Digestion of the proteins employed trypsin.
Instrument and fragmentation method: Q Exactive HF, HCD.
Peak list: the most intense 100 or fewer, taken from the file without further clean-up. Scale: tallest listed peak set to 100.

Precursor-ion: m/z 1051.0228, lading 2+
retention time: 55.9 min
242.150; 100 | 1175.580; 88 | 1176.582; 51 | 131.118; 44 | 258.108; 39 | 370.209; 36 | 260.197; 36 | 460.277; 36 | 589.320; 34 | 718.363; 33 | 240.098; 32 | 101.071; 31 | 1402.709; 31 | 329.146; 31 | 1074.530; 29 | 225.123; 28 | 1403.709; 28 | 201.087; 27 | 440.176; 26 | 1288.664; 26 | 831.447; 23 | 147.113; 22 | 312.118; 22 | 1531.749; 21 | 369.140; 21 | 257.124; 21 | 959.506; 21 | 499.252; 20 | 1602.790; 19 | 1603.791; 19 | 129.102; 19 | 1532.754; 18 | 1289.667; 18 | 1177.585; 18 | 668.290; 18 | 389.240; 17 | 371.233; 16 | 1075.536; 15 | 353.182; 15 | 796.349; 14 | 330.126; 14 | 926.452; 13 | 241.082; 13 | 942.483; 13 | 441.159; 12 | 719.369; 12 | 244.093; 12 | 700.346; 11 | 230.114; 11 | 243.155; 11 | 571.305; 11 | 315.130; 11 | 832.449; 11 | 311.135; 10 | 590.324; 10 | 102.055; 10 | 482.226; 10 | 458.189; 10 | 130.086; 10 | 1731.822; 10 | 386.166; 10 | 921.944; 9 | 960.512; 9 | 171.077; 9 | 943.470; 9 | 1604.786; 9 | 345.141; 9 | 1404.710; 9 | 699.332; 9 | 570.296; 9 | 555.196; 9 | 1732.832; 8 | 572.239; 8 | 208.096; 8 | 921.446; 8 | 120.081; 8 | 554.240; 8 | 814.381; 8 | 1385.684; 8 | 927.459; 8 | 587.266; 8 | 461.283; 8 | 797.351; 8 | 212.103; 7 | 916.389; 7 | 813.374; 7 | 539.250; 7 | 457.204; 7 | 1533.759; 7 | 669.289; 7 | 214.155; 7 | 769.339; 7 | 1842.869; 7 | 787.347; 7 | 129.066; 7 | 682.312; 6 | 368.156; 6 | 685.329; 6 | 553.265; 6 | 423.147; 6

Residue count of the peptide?
Residues: 18.

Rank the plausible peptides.
1. LQQEAENITN[Deamidated]QLEEAELK - 99%

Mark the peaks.
mz,ion
242.150,b_2
1175.580,y_10
1176.582,y_10 iso1
258.108,int(QE)
370.209,b_3
260.197,y_2
460.277,y_4
589.320,y_5
718.363,y_6
240.098,int(QE-H2O)
101.071,Imm-Q
1402.709,y_12
329.146,int(QEA)
1074.530,y_9
225.123,b_2-NH3
1403.709,y_12 iso1
201.087,int(EA)
1288.664,y_11
831.447,y_7
147.113,y_1
1531.749,y_13
257.124,int(QQ)
959.506,y_8
499.252,b_4
1602.790,y_14
1603.791,y_14 iso1
129.102,y_1-H2O
1532.754,y_13 iso1
1289.667,y_11 iso1
1177.585,y_10 iso2
389.240,y_3
371.233,y_3-H2O
1075.536,y_9 iso1
353.182,b_3-NH3
796.349,b_7-NH3
926.452,b_8
942.483,y_8-NH3
719.369,y_6 iso1
244.093,int(EN)
700.346,y_6-H2O
230.114,int(QE-CO)
243.155,b_2 iso1
571.305,y_5-H2O
315.130,int(AEN)
832.449,y_7 iso1
311.135,int(QEA-H2O)
590.324,y_5 iso1
102.055,Imm-E
482.226,b_4-NH3
458.189,int(QEAE)
130.086,y_1-NH3
1731.822,y_15
386.166,int(QQE)
921.944,y_16-H2O²⁺ iso1
960.512,y_8 iso1
1604.786,y_14 iso2
345.141,int(TN[Deamidated]Q)
1404.710,y_12 iso2
699.332,b_6
1732.832,y_15 iso1
921.446,y_16-H2O²⁺
1385.684,y_12-NH3
927.459,b_8 iso1
461.283,y_4 iso1
797.351,b_7-NH3 iso1
813.374,b_7
457.204,int(QQEA)
1533.759,y_13 iso2
214.155,a_2
1842.869,y_16-NH3
368.156,int(QQE-H2O)
553.265,b_5-NH3

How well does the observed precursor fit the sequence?
Theory gives m/z 1051.0184; the error is then +4.2 ppm.